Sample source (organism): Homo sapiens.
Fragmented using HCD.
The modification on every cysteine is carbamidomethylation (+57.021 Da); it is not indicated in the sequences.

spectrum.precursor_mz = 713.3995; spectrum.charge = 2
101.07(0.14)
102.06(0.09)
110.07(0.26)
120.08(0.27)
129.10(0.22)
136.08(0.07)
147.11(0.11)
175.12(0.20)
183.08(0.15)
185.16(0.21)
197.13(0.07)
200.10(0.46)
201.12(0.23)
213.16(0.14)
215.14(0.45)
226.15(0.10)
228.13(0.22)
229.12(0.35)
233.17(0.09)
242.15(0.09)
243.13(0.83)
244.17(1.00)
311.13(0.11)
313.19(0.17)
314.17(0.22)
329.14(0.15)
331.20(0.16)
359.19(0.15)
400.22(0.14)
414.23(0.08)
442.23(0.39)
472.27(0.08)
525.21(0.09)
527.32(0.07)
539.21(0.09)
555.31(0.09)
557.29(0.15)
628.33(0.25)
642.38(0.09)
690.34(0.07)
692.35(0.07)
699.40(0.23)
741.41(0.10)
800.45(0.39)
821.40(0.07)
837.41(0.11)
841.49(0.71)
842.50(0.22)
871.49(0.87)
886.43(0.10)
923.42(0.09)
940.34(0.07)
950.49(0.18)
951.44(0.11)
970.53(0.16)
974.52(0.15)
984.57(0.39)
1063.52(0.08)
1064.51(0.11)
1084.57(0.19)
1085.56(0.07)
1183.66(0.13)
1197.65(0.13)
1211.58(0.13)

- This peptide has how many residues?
  14 amino acid residues.

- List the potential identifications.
    LEAQIATGGIIDPK (confidence 99%)

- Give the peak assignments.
  - y_1, 147.11
- y_2, 244.17
- y_3, 359.19
- y_4, 472.27
- y_6, 642.38
- y_7, 699.40
- y_8, 800.45
- y_9, 871.49
- y_10, 984.57
- y_12, 1183.66
- b_2, 243.13
- b_3, 314.17
- b_4, 442.23
- b_5, 555.31
- y_1-H2O, 129.10
- y_2-H2O, 226.15
- a_2, 215.14
- a_4, 414.23
- a_5, 527.32
- int. AQ, 200.10
- int. ID-CO, 201.12
- int. GGI, 228.13
- int. ID, 229.12
- int. QI, 242.15
- int. EAQ-H2O, 311.13
- int. AQI, 313.19
- int. EAQ, 329.14
- immonium Q, 101.07
- immonium E, 102.06

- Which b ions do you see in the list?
  b2, b3, b4 and b5.